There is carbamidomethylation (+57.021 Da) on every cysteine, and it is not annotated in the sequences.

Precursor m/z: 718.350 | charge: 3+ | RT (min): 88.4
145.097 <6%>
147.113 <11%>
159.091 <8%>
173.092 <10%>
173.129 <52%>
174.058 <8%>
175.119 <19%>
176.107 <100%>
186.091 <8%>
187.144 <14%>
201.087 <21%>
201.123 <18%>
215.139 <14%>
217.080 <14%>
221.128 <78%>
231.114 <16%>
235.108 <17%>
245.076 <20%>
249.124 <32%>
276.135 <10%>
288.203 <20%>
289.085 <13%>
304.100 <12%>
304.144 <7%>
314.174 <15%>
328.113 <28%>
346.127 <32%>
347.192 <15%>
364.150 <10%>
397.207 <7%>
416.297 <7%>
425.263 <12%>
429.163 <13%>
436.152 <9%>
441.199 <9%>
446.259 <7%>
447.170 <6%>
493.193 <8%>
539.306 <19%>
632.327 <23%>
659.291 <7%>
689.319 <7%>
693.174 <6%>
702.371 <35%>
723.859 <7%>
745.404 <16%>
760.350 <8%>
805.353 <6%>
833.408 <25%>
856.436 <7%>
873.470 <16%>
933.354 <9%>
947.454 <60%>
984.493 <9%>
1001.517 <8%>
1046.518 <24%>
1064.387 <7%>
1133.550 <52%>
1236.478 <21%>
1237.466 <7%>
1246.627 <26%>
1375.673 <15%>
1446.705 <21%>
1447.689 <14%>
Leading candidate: FTDETIAELSVNMYNHLR
How sure: very high
Runners-up: none found
Modified residues: none
Calculated mass: 2152.0259 Da
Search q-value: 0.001
From protein: Serpin family I member 1 (SERPINI1, E1BCA5)
Protein's organism: Bos taurus
Measured neutral mass: 2152.028 Da
Cleavage: one end was not made by the enzyme
Residues the ladder does not order: F1-T2, T5-I6
What each peak is: 173.092 int AE-CO, 173.129 int LS-CO, 175.119 y1, 187.144 int TI-CO, 201.087 int AE, 201.123 int LS, 215.139 int TI, 217.080 int TD, 221.128 a2, 231.114 b2-H2O, 245.076 int DE, 249.124 b2, 288.203 y2, 328.113 int TDE-H2O, 346.127 int TDE, 364.150 b3, 425.263 y3, 447.170 int TDET, 493.193 b4, 539.306 y4, 689.319 b6-H2O, 702.371 y5, 723.859 y12^2+, 760.350 b7-H2O, 833.408 y6, 947.454 y7, 1046.518 y8, 1133.550 y9, 1246.627 y10, 1375.673 y11, 1446.705 y12

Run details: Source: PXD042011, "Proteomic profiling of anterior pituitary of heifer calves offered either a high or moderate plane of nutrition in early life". The sample originates from Bos taurus. Sample conditions: material: anterior pituitary; time: 21 weeks of age. The digest was prepared with trypsin. These are HCD spectra acquired on Q Exactive HF.